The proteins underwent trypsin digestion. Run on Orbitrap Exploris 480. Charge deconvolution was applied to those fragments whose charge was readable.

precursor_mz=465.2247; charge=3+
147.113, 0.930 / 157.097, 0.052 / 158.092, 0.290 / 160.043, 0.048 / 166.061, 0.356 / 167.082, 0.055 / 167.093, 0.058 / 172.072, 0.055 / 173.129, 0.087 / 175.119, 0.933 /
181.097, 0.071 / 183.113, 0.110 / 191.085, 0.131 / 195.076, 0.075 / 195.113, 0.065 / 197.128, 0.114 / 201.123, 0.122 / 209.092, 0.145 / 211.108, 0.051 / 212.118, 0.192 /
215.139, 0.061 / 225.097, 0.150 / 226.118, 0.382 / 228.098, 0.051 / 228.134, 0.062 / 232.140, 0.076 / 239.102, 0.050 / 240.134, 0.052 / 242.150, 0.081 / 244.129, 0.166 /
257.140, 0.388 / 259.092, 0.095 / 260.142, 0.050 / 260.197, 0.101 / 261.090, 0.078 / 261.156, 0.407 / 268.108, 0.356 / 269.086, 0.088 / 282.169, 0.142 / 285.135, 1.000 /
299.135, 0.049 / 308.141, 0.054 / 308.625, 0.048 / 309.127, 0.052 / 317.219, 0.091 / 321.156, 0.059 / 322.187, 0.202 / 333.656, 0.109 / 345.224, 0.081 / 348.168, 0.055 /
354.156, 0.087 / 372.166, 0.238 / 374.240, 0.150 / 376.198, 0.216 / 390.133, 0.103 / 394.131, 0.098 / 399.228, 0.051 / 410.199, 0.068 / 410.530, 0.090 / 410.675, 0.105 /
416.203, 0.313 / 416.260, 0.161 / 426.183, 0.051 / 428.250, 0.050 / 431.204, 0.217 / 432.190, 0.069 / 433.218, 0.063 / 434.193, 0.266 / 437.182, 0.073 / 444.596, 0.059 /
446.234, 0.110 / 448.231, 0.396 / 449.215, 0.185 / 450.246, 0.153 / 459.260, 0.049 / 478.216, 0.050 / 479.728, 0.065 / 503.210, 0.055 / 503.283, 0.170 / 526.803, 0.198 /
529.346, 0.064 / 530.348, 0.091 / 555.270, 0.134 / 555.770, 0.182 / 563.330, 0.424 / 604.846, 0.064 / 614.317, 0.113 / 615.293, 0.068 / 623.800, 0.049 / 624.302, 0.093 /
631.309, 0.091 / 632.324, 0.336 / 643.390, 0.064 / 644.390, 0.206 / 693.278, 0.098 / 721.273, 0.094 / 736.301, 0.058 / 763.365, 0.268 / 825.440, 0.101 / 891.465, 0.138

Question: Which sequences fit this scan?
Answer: FHSMKMEEINK [0.99]

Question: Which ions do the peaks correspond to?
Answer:
147.113,y1
261.156,y2
374.240,y3
503.283,y4
632.324,y5
763.365,y6
891.465,y7
446.234,y7++
555.270,y9++
623.800,y10++
416.203,y10+++
285.135,b2
372.166,b3
503.210,b4
631.309,b5
244.129,y2-NH3
614.317,y5-H2O
615.293,y5-NH3
354.156,b3-H2O
257.140,a2
390.133,int(MEE)
478.216,int(SMKM)
555.770,y9++ isotope